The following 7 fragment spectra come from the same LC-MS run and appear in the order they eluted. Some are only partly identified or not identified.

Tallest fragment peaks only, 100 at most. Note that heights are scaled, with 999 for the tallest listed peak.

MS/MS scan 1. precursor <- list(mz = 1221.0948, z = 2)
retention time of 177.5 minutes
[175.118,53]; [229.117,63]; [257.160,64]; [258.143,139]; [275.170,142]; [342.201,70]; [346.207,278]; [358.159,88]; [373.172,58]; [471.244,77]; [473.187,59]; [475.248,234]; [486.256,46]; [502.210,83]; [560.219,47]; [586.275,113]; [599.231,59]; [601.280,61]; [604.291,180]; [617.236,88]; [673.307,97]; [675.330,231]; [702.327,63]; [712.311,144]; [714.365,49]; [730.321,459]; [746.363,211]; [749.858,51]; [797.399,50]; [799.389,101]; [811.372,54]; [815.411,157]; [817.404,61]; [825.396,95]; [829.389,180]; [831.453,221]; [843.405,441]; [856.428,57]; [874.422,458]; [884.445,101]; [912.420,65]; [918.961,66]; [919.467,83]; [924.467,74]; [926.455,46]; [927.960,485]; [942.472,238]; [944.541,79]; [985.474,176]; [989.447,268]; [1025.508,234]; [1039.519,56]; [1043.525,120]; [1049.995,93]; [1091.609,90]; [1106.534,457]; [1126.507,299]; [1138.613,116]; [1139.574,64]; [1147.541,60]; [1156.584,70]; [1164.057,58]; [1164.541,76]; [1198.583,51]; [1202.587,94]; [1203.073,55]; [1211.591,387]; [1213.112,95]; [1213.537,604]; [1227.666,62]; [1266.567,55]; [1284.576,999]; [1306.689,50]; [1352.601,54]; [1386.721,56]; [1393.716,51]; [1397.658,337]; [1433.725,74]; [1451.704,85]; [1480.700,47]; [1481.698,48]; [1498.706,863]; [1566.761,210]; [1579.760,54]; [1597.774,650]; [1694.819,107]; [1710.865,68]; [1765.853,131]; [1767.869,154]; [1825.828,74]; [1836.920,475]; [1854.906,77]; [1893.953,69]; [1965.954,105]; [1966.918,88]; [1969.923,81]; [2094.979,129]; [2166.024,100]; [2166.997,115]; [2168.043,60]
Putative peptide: IDIEDSGIVTIASHDGAAAEEAQK isolated at M+1
Estimated probability: 99%
Close rivals: none
Modifications: none; Monoisotopic mass: 2439.1765 Da; Matched intensity: 79%; Measured neutral mass: 2440.175 Da (M+1 peak)
Assigned peaks:
ion	m/z
y13	1284.576
y15	1498.706
y16	1597.774
y12	1213.537
y19 2+	927.960
b7	730.321
y9	874.422
y22 2+	1106.534
b8	843.405
prec-H2O 2+	1211.591
y14	1397.658
y11	1126.507
y3	346.207
y10	989.447
b9	942.472
b10-H2O	1025.508
y4	475.248
y6	675.330
y7	746.363
b15	1566.761
y5	604.291
y20 2+	985.474
a8	815.411
y18	1767.869
b7-H2O	712.311
y2	275.170
y2-NH3	258.143
b18	1765.853
b21	2094.979
b10	1043.525
b5	586.275
b17	1694.819
b20	1965.954
y16 2+	799.389
y18 2+	884.445
b22	2166.024
b6	673.307
b8-H2O	825.396
y21 2+	1049.995
internal-DIE	358.159
b19 2+ isotope	919.467
y20	1969.923
y19	1854.906
b4	471.244
b9-H2O	924.467
b14-H2O	1433.725
b3	342.201
y17	1710.865
b19 2+	918.961
y2-H2O	257.160
b2	229.117
a7	702.327
y8	817.404
b23 2+	1147.541
internal-DIED	473.187
y23 2+	1164.057
internal-DSGI	373.172
y13-H2O	1266.567
y16-H2O	1579.760
y15 2+	749.858
y15-NH3	1481.698
y15-H2O	1480.700

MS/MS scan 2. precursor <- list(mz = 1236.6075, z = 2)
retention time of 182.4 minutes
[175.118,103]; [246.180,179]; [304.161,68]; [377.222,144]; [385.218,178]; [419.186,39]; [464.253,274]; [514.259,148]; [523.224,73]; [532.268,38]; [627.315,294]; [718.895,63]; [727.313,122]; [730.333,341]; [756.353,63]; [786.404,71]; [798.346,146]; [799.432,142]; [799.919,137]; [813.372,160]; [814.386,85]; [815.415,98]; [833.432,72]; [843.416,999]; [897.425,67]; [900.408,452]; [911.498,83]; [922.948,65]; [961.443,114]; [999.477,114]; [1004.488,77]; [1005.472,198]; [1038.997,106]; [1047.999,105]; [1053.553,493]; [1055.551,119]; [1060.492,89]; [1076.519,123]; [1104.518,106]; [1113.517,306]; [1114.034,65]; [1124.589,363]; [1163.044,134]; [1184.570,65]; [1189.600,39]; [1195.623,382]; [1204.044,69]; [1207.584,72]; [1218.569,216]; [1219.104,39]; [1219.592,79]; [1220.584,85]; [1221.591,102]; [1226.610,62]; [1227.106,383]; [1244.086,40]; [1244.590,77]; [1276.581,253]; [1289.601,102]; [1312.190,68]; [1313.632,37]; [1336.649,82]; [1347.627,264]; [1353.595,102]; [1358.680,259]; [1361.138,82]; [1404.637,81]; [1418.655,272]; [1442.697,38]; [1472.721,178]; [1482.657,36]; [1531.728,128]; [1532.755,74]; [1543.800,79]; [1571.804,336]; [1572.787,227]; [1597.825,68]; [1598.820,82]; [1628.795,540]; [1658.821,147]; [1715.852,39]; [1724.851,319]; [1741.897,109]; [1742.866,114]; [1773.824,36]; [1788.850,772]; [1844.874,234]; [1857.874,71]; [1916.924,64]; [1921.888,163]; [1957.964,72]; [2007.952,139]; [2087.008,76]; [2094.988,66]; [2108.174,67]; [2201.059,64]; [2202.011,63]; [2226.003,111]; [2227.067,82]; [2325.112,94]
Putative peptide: LRN[+0.9840]ESELPIAAYNVSGEYSMVK isolated at M+1
Estimated probability: 90%
Close rivals: none
Modifications: deamidation on N3; Monoisotopic mass: 2470.2050 Da; Matched intensity: 64%; Measured neutral mass: 2471.200 Da (M+1 peak)
Assigned peaks:
ion	m/z
b7	843.416
y15	1628.795
b9	1053.553
y8	900.408
prec-H2O 2+	1227.106
b11	1195.623
b10	1124.589
b6	730.333
b14	1571.804
y16-NH3	1724.851
y10	1113.517
y5	627.315
y4	464.253
y13	1418.655
y12	1347.627
b12	1358.680
y11	1276.581
b17	1844.874
y2	246.180
b3	385.218
b13	1472.721
y7	813.372
b4	514.259
b15	1658.821
y3	377.222
b18	2007.952
b21 2+	1163.044
y14	1531.728
y9	999.477
b20	2226.003
y16	1741.897
b19-H2O 2+	1038.997
b20-H2O 2+	1104.518
b19 2+	1047.999
b21	2325.112
a14	1543.800
b18 2+	1004.488
y19	2087.008
y18	1957.964
b14 2+	786.404
b19	2094.988
b17 2+	922.948
y6	756.353
y20	2202.011
b16	1715.852

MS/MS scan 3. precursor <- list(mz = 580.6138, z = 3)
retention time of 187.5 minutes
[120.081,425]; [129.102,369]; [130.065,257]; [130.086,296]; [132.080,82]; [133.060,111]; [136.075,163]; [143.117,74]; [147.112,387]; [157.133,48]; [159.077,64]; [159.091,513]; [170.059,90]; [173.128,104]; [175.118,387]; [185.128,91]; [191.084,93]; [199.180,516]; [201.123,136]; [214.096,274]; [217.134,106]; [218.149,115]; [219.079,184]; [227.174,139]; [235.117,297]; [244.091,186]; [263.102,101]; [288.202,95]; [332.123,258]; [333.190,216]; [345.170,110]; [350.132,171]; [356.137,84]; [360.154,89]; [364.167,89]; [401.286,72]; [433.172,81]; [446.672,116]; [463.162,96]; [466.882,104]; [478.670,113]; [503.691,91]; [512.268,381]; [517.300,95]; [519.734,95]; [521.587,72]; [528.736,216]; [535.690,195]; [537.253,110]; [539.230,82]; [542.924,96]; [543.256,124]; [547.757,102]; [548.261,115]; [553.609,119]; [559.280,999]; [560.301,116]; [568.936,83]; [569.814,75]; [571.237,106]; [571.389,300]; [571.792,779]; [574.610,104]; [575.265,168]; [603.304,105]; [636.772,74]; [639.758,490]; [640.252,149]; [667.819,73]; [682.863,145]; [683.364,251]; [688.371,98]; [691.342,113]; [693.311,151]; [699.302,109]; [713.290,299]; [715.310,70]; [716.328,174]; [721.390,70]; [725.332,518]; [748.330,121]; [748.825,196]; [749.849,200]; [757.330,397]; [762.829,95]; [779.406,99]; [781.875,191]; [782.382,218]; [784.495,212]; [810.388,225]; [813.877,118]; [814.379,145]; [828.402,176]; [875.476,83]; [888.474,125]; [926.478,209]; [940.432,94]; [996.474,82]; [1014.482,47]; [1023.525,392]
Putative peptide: LLDEGM[+15.9949]AGDNVGLLLR, carrying a calcium ion in place of two protons (+37.947 Da) at an undetermined site
Estimated probability: 40%
Close rivals: something else (prob. 60%)
Measured neutral mass: 1738.820 Da
Assigned peaks:
ion	m/z
prec-CH4SO 3+	559.280
y14-CH4SO 2+	725.332
a2	199.180
y14 2+	757.330
y1	175.118
y5	571.389
y15-CH4SO 2+ isotope	782.382
y7	784.495
y14-NH3 2+	748.825
y15-CH4SO 2+	781.875
y15 2+ isotope	814.379
b2	227.174
y14-H2O 2+	748.330
y15 2+	813.877
prec-H2O 3+	574.610
y13 3+	466.882
y2	288.202
y3	401.286

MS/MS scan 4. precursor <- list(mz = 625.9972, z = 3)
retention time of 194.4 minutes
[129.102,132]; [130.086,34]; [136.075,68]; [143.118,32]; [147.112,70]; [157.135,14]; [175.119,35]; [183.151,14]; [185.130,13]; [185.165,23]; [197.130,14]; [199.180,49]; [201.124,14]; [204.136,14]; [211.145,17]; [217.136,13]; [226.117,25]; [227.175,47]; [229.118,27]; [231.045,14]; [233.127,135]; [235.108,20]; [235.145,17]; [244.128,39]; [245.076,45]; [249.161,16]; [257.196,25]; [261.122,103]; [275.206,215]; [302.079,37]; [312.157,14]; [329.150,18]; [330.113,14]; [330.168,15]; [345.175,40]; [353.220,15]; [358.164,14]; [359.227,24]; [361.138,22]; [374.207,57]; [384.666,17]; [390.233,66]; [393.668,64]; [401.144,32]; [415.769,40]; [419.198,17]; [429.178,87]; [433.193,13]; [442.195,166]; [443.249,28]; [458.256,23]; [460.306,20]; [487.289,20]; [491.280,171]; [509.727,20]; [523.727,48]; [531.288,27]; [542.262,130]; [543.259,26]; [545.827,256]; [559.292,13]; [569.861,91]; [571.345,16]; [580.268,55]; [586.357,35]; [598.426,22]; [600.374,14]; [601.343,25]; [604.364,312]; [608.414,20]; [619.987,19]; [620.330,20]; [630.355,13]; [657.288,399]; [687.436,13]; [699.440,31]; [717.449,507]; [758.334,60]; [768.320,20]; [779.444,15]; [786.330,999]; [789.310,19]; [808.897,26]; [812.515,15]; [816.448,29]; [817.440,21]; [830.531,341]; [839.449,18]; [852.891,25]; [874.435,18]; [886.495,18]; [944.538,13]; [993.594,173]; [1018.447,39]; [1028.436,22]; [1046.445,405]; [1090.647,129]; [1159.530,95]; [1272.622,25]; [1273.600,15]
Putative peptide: M[+15.9949]E[-18.0106]AVLDEPYILLTDKK
Estimated probability: 80%
Close rivals: M[+15.9949]EAVLDE[-18.0106]PYILLTDKK (prob. 5%); something else (prob. 15%)
Measured neutral mass: 1874.970 Da
Assigned peaks for the leading candidate:
ion	m/z
b7	786.330
y6	717.449
b9	1046.445
b6	657.288
y7	830.531
y5	604.364
y9 2+	545.827
y2	275.206
y8	993.594
y4	491.280
internal-PY-CO	233.127
y1-H2O	129.102
b5	542.262
y9	1090.647
internal-PY	261.122
b10	1159.530
b4	429.178
y1	147.112
imm(Y)	136.075
y3	390.233
a7	758.334
internal-PYI	374.207
internal-IL-CO	199.180
internal-IL	227.175
internal-DE	245.076
y7 2+	415.769
internal-TDK	345.175
internal-DK	244.128
a9	1018.447
y5-H2O	586.357
y1-NH3	130.086
y6-H2O	699.440
internal-LLTD	443.249
internal-LD	229.118
b11	1272.622
y10-H2O 2+	601.343
y2-H2O	257.196
y6 2+	359.227
internal-LTDK	458.256
b9-H2O	1028.436
b7-H2O	768.320
internal-PYIL	487.289
prec-H2O 3+	619.987
y7-H2O	812.515
internal-PYILL	600.374
b3	330.113
internal-LD-CO	201.124

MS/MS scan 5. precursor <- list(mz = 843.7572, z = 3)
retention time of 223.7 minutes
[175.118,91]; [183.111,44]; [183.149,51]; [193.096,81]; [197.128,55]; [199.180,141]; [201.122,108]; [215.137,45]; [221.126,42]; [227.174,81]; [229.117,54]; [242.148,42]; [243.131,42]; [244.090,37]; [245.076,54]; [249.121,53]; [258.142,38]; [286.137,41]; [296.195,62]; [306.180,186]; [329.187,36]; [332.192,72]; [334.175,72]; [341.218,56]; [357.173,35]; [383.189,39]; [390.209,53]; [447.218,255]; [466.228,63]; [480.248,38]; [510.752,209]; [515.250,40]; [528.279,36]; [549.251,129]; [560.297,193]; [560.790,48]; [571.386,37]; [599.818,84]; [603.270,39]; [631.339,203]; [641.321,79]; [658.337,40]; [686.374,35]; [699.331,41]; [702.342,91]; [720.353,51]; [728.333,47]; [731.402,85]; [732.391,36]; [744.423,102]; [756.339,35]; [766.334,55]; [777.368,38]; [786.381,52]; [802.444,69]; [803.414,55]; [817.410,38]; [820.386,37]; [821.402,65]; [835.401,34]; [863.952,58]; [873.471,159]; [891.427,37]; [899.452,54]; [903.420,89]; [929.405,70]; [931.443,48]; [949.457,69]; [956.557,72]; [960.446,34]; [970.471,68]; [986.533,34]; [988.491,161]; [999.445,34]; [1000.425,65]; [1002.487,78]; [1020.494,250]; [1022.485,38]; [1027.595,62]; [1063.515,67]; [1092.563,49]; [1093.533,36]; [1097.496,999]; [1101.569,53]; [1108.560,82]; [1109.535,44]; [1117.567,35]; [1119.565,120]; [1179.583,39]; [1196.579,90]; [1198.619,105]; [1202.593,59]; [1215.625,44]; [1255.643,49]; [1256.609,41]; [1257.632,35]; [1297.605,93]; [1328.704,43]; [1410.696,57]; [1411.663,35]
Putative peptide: [+57.0215]-YLGETVTQAVITVPAYFNDSQR
Estimated probability: 60%
Close rivals: YLGE[+57.0215]TVTQAVITVPAYFNDSQR (prob. 10%); something else (prob. 30%)
Measured neutral mass: 2528.250 Da
Assigned peaks for the leading candidate:
ion	m/z
y9	1097.496
b9	1020.494
a2	306.180
y9 2+	549.251
b10	1119.565
y11	1297.605
b6-H2O	702.342
y1	175.118
a1	193.096
b9-H2O	1002.487
b2	334.175
y7	929.405
b8	949.457
b7	821.402
y12	1410.696
y3	390.209
b6	720.353
b8-H2O	931.443
b11-NH3	1215.625
b5-H2O	603.270

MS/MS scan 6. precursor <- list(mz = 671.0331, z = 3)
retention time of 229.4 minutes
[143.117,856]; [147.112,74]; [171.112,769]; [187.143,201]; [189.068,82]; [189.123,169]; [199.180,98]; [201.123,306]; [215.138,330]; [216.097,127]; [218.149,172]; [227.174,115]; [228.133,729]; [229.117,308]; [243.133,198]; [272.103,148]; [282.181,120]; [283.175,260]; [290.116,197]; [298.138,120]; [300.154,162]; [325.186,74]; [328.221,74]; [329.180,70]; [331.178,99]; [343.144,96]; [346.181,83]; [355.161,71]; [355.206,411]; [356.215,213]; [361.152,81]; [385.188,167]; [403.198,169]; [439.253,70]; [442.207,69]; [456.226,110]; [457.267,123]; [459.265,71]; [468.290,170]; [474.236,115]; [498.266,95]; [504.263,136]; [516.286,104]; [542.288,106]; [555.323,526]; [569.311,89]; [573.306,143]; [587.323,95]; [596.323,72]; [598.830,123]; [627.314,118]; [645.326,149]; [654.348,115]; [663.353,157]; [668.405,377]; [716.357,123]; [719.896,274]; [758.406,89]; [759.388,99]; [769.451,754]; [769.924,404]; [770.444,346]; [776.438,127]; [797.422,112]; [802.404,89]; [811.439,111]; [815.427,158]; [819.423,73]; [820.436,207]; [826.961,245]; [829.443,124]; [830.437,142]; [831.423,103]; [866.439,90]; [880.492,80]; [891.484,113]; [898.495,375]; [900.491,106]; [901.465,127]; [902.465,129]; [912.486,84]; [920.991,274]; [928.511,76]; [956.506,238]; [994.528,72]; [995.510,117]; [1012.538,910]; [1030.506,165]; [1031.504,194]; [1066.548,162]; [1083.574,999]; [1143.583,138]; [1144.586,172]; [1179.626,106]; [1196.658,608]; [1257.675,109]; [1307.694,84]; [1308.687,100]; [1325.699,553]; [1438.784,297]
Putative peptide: VEAATPLALLEAAYHLGNR isolated at M+2
Estimated probability: 90%
Close rivals: none
Modifications: none; Monoisotopic mass: 2008.0742 Da; Matched intensity: 11%; Measured neutral mass: 2010.077 Da (M+2 peak)
Assigned peaks:
ion	m/z
b2	229.117
a2	201.123
y9 isotope	1031.504
y10 isotope	1144.586
y9	1030.506
b3	300.154
y7	830.437
y10	1143.583
y8 isotope	902.465
y8	901.465
y15-NH3 2+	811.439
y6	759.388
y3	346.181
y5	596.323
y4	459.265

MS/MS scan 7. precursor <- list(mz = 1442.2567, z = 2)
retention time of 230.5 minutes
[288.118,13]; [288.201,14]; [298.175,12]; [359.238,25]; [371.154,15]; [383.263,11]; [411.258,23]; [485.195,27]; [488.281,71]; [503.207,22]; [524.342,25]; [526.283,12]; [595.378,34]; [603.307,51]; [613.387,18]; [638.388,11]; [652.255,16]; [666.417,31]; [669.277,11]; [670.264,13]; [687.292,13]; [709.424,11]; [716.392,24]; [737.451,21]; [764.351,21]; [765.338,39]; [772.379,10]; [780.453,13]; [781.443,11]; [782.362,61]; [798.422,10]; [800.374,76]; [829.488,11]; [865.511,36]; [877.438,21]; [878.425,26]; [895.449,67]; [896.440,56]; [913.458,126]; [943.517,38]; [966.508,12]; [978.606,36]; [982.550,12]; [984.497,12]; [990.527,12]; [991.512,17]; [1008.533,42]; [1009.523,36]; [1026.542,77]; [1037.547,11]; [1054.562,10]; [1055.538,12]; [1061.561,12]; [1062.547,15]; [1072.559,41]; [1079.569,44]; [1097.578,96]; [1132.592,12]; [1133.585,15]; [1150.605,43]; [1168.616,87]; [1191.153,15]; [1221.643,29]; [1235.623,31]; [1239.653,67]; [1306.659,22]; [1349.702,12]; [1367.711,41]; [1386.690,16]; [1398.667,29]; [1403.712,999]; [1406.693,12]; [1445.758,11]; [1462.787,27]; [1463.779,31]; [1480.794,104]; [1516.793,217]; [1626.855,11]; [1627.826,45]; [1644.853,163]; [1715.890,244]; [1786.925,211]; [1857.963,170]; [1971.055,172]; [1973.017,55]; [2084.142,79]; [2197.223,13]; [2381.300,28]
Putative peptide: DATTNPSLILAAAQIPAYQS[+27.9949]LIDEALR
Estimated probability: 85%
Close rivals: something else (prob. 15%)
Modifications: formylation on S20; Monoisotopic mass: 2882.5026 Da; Matched intensity: 86%; Measured neutral mass: 2882.499 Da
Assigned peaks:
ion	m/z
y12	1403.712
y15	1715.890
y13	1516.793
y16	1786.925
y18	1971.055
y17	1857.963
y14	1644.853
b9	913.458
b15	1480.794
b11	1097.578
b12	1168.616
y19	2084.142
b10	1026.542
b8	800.374
y4	488.281
b9-H2O	895.449
b13	1239.653
b8-H2O	782.362
b9-NH3	896.440
y5	603.307
y14-NH3	1627.826
b11-H2O	1079.569
b12-H2O	1150.605
b10-H2O	1008.533
b14	1367.711
y9	1072.559
b10-NH3	1009.523
internal-PSLILA	595.378
b15-NH3	1463.779
y10	1235.623
b13-H2O	1221.643
y22	2381.300
b5-H2O	485.195
b15-H2O	1462.787
internal-PSLIL	524.342
y3	359.238
y6	716.392
internal-PSLI	411.258
b5	503.207
y11	1306.659
y12-NH3	1386.690
y22 2+	1191.153
b4-H2O	371.154
y2	288.201
b3	288.118
b7-NH3	670.264
b7	687.292
y20	2197.223
b14-H2O	1349.702
y9-NH3	1055.538
internal-PSL	298.175
b7-H2O	669.277
y14-H2O	1626.855
a8	772.379

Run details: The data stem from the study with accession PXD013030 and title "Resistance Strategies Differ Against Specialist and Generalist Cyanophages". Peptides were generated by digestion with trypsin. Instrument used: Q Exactive. Fragmentation used: HCD.